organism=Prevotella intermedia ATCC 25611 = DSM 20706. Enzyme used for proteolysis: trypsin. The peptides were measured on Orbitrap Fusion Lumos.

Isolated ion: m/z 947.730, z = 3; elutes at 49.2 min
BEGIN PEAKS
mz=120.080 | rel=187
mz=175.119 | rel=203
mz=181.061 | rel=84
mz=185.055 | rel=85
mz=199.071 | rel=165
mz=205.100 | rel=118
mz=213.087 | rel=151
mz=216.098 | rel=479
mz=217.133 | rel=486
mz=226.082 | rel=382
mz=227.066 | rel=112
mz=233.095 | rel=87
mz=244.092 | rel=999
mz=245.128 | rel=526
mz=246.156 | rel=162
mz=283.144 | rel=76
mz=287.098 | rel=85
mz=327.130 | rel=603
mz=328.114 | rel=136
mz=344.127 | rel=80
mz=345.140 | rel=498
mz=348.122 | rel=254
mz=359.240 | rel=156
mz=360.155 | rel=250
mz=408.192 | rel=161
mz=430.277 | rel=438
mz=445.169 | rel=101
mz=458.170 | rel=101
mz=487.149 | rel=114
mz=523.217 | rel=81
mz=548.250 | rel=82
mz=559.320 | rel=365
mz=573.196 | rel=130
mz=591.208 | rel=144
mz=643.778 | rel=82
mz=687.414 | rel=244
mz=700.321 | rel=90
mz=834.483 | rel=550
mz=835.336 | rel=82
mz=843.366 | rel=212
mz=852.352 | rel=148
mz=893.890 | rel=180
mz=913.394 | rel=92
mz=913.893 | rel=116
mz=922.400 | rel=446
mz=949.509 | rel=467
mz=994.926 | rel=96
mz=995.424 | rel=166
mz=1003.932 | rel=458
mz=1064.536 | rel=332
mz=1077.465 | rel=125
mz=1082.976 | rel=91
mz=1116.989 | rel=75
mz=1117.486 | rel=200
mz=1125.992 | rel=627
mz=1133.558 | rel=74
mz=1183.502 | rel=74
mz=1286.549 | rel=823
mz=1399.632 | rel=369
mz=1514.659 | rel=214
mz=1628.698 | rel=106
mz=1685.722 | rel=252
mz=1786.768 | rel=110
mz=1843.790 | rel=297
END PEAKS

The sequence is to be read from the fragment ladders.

Neutral precursor mass: 2840.168 Da, from m/z 947.730 at charge 3+.

y-ion ladder, read starting at the C-terminus, from H2O plus a proton (19.018):
y1 175.119: +156.101 = R
y2 246.156: +71.037 = A
y3 359.240: +113.084 = L/I
y4 430.277: +71.037 = A
y5 559.320: +129.043 = E
y6 687.414: +128.094 = K
y7 834.483: +147.069 = F
y8 949.509: +115.026 = D
y9 1064.536: +115.027 = D
y10 1286.549: +222.013 = C(+119.00)
y11 1399.632: +113.083 = L/I
y12 1514.659: +115.027 = D
y13 1628.698: +114.039 = N
y14 1685.722: +57.024 = G
y15 1786.768: +101.046 = T
y16 1843.790: +57.022 = G
What is left from the last y ion to MH+: 997.39 = residues left unassigned

The b series goes from the N-terminus, and its starting value is a proton (1.007):
b2 244.092: +243.085 = possibly D + Q, or E + N, or G + W
b3 345.140: +101.048 = T
b5 591.208: +246.068 = possibly D + M
b7 835.336: +244.128 = possibly F + P, or L/I + M

Across the two ladders, b 835.336 to the complement of y 1843.790: 163.06 = Y

These steps get as far as [gap 243.085]T[gap 246.068][gap 244.128]YGTGNDLC[Cysteinyl]DDFKEALAR, leaving the gaps open. Mass does not tell L from I, so L stands for either.

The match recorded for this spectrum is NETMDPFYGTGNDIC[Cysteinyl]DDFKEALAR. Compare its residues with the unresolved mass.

The gap of 243.085 is NE, calculated 243.086.
The gap of 246.068 is MD, calculated 246.067.
The gap of 244.128 is PF, calculated 244.121.
Total: 2840.173 Da calculated, 2840.168 Da from the precursor.

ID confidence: 90%
Fragment matches:
175.12: y1
246.16: y2
359.24: y3
430.28: y4
559.32: y5
687.41: y6
834.48: y7
949.51: y8
1064.54: y9
1286.55: y10
643.78: y10++
1399.63: y11
700.32: y11++
1514.66: y12
1628.70: y13
1685.72: y14
843.37: y14++
1786.77: y15
893.89: y15++
1843.79: y16
922.40: y16++
1003.93: y17++
1077.47: y18++
1125.99: y19++
1183.50: y20++
244.09: b2
345.14: b3
591.21: b5
835.34: b7
913.39: y16-H2O++
913.89: y16-NH3++
994.93: y17-H2O++
995.42: y17-NH3++
1116.99: y19-H2O++
1117.49: y19-NH3++
226.08: b2-H2O
227.07: b2-NH3
327.13: b3-H2O
328.11: b3-NH3
458.17: b4-H2O
573.20: b5-H2O
216.10: a2
205.10: int. TM-CO
213.09: int. DP
217.13: int. PF-CO
233.10: int. TM
245.13: int. PF
287.10: int. GND
344.13: int. MDP
348.12: int. TMD
360.16: int. DPF
408.19: int. PFY
523.22: int. DPFY
120.08: imm F